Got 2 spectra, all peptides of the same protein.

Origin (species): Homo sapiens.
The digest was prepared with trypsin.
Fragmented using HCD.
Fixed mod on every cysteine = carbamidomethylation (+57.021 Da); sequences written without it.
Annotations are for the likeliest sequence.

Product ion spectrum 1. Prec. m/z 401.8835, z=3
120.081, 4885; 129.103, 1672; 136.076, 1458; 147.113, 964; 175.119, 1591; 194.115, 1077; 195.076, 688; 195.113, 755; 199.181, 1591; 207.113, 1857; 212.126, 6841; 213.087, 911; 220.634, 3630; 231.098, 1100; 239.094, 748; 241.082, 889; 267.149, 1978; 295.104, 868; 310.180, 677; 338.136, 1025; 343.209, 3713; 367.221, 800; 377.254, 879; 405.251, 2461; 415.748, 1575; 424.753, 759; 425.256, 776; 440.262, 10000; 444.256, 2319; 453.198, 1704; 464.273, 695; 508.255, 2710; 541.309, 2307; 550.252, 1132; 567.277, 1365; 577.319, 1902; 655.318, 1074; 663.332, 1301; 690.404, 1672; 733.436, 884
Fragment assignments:
175.119 → y_1
195.113 → internal PP
220.634 → y_4^2
231.098 → a_2
241.082 → b_2-H2O
338.136 → b_3-H2O
343.209 → y_3
367.221 → y_7-H2O^2
405.251 → internal PPPL
415.748 → y_8-H2O^2
424.753 → y_8^2
425.256 → y_8^2+i
440.262 → y_4
453.198 → b_4
464.273 → y_9-H2O^2
541.309 → y_5
550.252 → b_5
663.332 → b_6
733.436 → y_7-H2O
Candidate sequences:
* EEPPPLTPPAR (confidence 0.99)

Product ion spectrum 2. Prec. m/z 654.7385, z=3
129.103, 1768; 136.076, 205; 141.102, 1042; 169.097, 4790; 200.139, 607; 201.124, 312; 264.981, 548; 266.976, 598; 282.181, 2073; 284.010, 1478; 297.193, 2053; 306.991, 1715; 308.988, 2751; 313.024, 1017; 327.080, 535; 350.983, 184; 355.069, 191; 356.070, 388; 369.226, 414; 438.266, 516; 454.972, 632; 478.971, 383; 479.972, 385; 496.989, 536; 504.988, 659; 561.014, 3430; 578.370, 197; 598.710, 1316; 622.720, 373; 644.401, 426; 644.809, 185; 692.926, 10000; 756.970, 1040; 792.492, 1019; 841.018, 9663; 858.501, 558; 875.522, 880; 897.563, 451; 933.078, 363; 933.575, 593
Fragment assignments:
141.102 → a_2
169.097 → b_2
200.139 → internal AK
201.124 → internal SL
282.181 → b_3
297.193 → internal PAK
369.226 → y_3
438.266 → b_9^2
561.014 → y_16^3
578.370 → b_6
598.710 → y_17^3
644.401 → y_12^2
692.926 → y_13^2
756.970 → y_14^2
792.492 → y_15^2
841.018 → y_16^2
858.501 → b_9-NH3
897.563 → y_17^2
933.078 → y_18^2
933.575 → y_18^2+i
Candidate sequences:
* PALPAKPSLLVPVGPRPPR (confidence 0.99)

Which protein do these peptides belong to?
182 kDa tankyrase-1-binding protein (TNKS1BP1, Q9C0C2).